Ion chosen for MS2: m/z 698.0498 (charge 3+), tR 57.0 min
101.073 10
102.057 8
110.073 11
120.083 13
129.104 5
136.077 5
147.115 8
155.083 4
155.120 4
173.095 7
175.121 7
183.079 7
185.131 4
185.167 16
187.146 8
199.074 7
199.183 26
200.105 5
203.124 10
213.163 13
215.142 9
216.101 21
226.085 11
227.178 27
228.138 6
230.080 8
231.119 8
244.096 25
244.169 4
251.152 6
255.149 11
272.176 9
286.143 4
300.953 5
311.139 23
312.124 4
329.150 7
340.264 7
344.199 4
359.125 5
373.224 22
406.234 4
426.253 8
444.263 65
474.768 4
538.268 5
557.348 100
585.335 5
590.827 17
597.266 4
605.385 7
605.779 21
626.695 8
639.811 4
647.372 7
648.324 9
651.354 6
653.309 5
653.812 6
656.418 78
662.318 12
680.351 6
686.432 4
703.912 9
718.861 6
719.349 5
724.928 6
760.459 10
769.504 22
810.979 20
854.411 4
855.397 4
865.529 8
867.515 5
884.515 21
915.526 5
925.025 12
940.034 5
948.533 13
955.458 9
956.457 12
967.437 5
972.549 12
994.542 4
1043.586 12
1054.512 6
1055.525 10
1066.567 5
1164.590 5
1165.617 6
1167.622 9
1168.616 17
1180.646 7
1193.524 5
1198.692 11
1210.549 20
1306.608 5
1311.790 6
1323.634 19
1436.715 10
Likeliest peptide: NEDTALHLGSGDLLVLATPR (confidence 0.99)
Formula: C90H150N26O31 | Calculated monoisotopic mass: 2091.0960 Da | Mass error: +15.1 ppm | Share of listed intensity explained: 58% | Bonds covered: 13 of 19 | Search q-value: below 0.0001 | Source protein: Thioesterase (CKN69_10420, A0A2R8A0F6) | Residues: 13-32 | Protein's organism: Carnobacterium divergens | Measured neutral mass: 2091.128 Da
Peak assignments: 175.121 (y1) | 272.176 (y2) | 373.224 (y3) | 444.263 (y4) | 557.348 (y5) | 656.418 (y6) | 769.504 (y7) | 1198.692 (y12) | 1311.790 (y13) | 724.928 (y14²⁺) | 867.515 (y17²⁺) | 925.025 (y18²⁺) | 244.096 (b2) | 359.125 (b3) | 1210.549 (b12) | 605.779 (b12²⁺) | 1323.634 (b13) | 662.318 (b13²⁺) | 1436.715 (b14) | 718.861 (b14²⁺) | 255.149 (y2-NH3) | 426.253 (y4-H2O) | 226.085 (b2-H2O) | 1193.524 (b12-NH3) | 597.266 (b12-NH3²⁺) | 1306.608 (b13-NH3) | 653.309 (b13-H2O²⁺) | 653.812 (b13-NH3²⁺) | 216.101 (a2) | 155.083 (int(TA-H2O)) | 173.095 (int(TA)) | 185.131 (int(AL)) | 185.167 (int(LV-CO)) | 199.183 (int(LL-CO)) | 213.163 (int(LV)) | 227.178 (int(LL)) | 251.152 (int(LH)) | 286.143 (int(GDL)) | 102.057 (immonium E) | 110.073 (immonium H)

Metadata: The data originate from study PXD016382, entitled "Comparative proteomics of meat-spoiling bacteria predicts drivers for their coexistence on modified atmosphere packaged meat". The sample: material: bacterial cells; medium: meat simulation medium; time: exponential growth phase. The proteins underwent trypsin digestion. Fragmentation was carried out by HCD, with Q Exactive HF-X as the instrument.